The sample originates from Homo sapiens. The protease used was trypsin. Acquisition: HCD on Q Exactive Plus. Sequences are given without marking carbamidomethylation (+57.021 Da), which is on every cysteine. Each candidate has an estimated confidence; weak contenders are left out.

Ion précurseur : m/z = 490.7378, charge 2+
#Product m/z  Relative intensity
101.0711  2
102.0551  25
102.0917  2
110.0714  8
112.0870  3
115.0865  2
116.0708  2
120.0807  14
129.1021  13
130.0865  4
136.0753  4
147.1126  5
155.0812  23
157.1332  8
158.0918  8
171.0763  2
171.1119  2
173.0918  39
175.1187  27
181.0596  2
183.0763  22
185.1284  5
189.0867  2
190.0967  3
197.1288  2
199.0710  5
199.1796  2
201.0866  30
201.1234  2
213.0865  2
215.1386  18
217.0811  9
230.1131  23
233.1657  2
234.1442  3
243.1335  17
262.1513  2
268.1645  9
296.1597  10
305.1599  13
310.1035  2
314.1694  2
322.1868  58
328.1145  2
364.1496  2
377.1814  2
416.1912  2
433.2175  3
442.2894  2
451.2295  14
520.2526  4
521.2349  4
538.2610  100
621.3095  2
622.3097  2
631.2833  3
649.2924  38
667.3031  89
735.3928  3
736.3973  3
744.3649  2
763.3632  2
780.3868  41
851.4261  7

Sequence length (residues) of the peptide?
8 residues long.

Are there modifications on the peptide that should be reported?
No, none to report.

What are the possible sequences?
EALESEFR
Confidence: near certain, 99%
Next best: n/a

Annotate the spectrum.
538.2610 [y4+], 667.3031 [y5+], 322.1868 [y2+], 780.3868 [y6+], 173.0918 [a2+], 649.2924 [y5-H2O+], 201.0866 [b2+], 175.1187 [y1+], 102.0551 [a1+], 183.0763 [b2-H2O+], 215.1386 [LE-CO internal], 243.1335 [LE internal], 120.0807 [imm F], 451.2295 [y3+], 305.1599 [y2-NH3+], 296.1597 [b3-H2O+], 217.0811 [ES internal], 157.1332 [AL-CO internal], 158.0918 [y1-NH3+], 851.4261 [y7+], 199.0710 [ES-H2O internal], 185.1284 [AL internal], 521.2349 [y4-NH3+], 520.2526 [y4-H2O+], 433.2175 [y3-H2O+], 112.0870 [imm R-NH3], 189.0867 [ES-CO internal], 763.3632 [y6-NH3+], 314.1694 [b3+], 364.1496 [SEF internal]

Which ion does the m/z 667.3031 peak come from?
Assignment for m/z 667.3031: y5+, i.e. the last 5 residues (ESEFR), charge 1+.

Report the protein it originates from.
Exocyst complex component 7 (EXOC7, Q9UPT5), residues 148 to 155.

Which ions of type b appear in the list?
b2 and b3.

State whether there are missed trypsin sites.
Count: 0.